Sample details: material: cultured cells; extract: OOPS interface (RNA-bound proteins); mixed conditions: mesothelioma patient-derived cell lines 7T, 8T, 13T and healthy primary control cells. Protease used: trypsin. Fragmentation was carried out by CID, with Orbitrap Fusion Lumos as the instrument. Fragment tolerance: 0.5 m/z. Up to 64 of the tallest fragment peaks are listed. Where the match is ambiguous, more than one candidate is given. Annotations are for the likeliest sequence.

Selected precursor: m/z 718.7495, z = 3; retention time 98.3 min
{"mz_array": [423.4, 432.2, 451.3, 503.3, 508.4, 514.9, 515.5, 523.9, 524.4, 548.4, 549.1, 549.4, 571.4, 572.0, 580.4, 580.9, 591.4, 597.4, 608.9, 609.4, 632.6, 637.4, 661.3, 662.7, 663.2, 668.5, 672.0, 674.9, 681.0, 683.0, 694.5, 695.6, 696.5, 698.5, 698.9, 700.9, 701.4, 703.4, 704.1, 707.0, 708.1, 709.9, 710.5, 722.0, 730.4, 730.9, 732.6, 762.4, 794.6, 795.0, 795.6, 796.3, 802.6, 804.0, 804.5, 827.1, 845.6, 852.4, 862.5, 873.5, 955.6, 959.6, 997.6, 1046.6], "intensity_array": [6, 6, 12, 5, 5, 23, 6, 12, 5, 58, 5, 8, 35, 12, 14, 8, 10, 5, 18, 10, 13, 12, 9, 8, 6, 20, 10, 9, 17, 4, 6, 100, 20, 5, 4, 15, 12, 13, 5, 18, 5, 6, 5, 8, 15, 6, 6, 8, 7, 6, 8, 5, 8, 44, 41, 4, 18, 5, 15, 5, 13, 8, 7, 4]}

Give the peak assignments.
y1 = 451.3 | b7-H2O^2 = 514.9 | b7^2 = 523.9 | y2 = 548.4 | b8-H2O^2 = 571.4 | b8^2 = 580.4 | b9^2 = 608.9 | b10^2 = 637.4 | b3 = 661.3 | b11-H2O^2 = 672.0 | b11^2 = 681.0 | y3 = 695.6 | y3 M+1 = 696.5 | b12^2 = 730.4 | b4 = 732.6 | y4 = 794.6 | b13^2 = 804.0 | b5 = 845.6 | b6 = 959.6 | b7 = 1046.6

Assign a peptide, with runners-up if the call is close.
(+304.21)-VQEAINSLGGSVFPK(+304.21) (0.99)

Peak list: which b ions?
b3, b4, b5, b6, b7, b8, b9, b10, b11, b12 and b13.

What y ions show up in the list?
y1, y2, y3 and y4.

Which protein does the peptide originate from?
Translation initiation factor eIF2 assembly protein (CDC123, O75794), residues 90 to 104.

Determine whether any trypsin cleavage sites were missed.
None present.